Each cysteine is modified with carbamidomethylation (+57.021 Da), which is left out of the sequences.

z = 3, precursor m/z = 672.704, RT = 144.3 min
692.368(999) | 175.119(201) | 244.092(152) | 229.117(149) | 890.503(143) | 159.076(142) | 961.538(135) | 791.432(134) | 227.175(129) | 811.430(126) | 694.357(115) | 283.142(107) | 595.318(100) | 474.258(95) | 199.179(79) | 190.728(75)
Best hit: DAGAGLLAAAMIAVVPGYISR (0.90)
PTMs: none; Monoisotopic mass: 2015.0874 Da; Matched intensity: 81%; Protein: Dolichyl-diphosphooligosaccharide--protein glycosyltransferase subunit STT3A (STT3A, P46977); Location: 140-160; Protein's organism: Homo sapiens; Neutral mass: 2015.090 Da
Assignments:
692.368(999) = y6 | 175.119(201) = y1 | 244.092(152) = b3 | 229.117(149) = ? | 890.503(143) = y8 | 159.076(142) = a2 | 961.538(135) = y9 | 791.432(134) = y7 | 227.175(129) = int(LL) | 811.430(126) = b10 | 694.357(115) = ? | 283.142(107) = ? | 595.318(100) = y5 | 474.258(95) = ? | 199.179(79) = int(LL-CO) | 190.728(75) = ?

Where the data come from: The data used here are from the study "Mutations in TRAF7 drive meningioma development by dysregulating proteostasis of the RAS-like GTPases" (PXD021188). The sample is from Homo sapiens. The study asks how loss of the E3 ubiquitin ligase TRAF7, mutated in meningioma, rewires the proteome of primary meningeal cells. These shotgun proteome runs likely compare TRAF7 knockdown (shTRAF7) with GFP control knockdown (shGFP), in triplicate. Sample conditions: material: primary meningeal cells; extract: tryptic digest, total proteome. Digestion: trypsin. The spectra were recorded on Q Exactive HF.